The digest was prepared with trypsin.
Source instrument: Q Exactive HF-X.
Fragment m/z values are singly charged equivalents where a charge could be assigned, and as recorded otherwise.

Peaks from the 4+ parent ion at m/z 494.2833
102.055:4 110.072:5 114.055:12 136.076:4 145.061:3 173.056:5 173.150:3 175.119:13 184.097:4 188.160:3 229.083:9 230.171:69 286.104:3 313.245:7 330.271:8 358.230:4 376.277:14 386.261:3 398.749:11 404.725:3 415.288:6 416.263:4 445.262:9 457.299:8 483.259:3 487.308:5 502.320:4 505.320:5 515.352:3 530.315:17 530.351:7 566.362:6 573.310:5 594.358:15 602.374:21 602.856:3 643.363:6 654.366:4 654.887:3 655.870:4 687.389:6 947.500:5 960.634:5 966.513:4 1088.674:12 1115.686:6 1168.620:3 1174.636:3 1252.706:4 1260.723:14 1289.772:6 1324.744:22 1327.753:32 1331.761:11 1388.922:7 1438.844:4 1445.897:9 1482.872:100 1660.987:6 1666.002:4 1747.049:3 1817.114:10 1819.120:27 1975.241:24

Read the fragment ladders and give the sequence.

Precursor: m/z 494.2833; charge: 4+; neutral mass: 1973.104 Da.

y-ion series, C-terminus onward, starting at 19.018 (water plus a proton):
y1 376.277: +357.259 = K(+229.16)
y2 505.320: +129.043 = E
y3 602.374: +97.054 = P
y5 1088.674: +486.300 = a gap that may be E + K(+229.16) (this step gives no order)
y7 1260.723: +172.049 = a gap that may be D + G (this step gives no order)
y8 1331.761: +71.038 = A
The last y ion falls 642.35 short of MH+, which corresponds to an unread stretch

b series, read from the N-terminus, beginning at a proton (1.007):
b1 114.055: +113.048 = A with the terminal +42.01
b2 229.083: +115.028 = D
b3 286.104: +57.021 = G
b4 643.363: +357.259 = K(+229.16)

Partial sequence: (ac)-ADGK(tmt)A<gap 172.049><gap 486.300>PEK(tmt).

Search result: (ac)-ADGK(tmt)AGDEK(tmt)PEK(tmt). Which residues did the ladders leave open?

- GD: calculated 172.048, observed 172.049
- EK(tmt): calculated 486.300, observed 486.300
Total: 1973.104 Da calculated, 1973.104 Da from the precursor.

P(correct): 99%
Interpreted peaks:
mz,ion
102.055,imm(E)
114.055,b1
229.083,b2
230.171,intact tag
286.104,b3
376.277,y1
487.308,y2-18
505.320,y2
602.374,y3
643.363,b4
1088.674,y5
1260.723,y7
1331.761,y8